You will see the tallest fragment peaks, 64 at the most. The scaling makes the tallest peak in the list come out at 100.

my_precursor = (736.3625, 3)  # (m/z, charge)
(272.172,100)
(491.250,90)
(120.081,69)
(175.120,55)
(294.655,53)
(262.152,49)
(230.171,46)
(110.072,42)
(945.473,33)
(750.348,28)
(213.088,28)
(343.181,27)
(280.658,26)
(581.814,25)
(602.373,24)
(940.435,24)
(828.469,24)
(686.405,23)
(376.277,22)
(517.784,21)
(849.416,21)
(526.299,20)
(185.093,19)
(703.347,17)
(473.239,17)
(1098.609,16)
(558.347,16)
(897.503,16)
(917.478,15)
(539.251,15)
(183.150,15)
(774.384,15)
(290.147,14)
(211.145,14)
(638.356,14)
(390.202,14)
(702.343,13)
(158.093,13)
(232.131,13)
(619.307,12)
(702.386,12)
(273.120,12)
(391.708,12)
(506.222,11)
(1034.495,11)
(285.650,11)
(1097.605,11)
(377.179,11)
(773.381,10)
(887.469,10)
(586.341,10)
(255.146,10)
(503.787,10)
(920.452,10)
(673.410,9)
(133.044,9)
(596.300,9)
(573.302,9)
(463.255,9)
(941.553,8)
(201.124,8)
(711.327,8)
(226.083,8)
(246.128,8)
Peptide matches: {"(tmt)-C(cam)TPPPYVENAVMLSEN(deam)R": "firm, 99%"}
Modifications: a TMT 6/10/11-plex tag on the N-terminus, carbamidomethylation on C1 and deamidation on N16; Elemental formula: C92[13C]4H152N23[15N]O31S2; Calculated mass: 2206.0601 Da; Precursor mass error: +2.5 ppm; Protein: Complement component receptor 1-like protein (Cr1l, Q64735); Protein's organism: Mus musculus; Precursor neutral mass: 2206.066 Da; Residues whose order the peaks leave open: P3-Y6, V7-E8, S14-E15
Peak identities: y1 (175.120), y2 (290.147), y4 (506.222), y5 (619.307), y6 (750.348), y7 (849.416), y8 (920.452), y9 (1034.495), b1 (390.202), b2 (491.250), b6 (945.473), y1-NH3 (158.093), y2-NH3 (273.120), b2-H2O (473.239), a2 (463.255), a6 (917.478), imm. C(cam) (133.044), whole tag (230.171)

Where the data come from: This sample is of Mus musculus origin. Sample details: strain: C57BL/6J; material: pancreatic islets.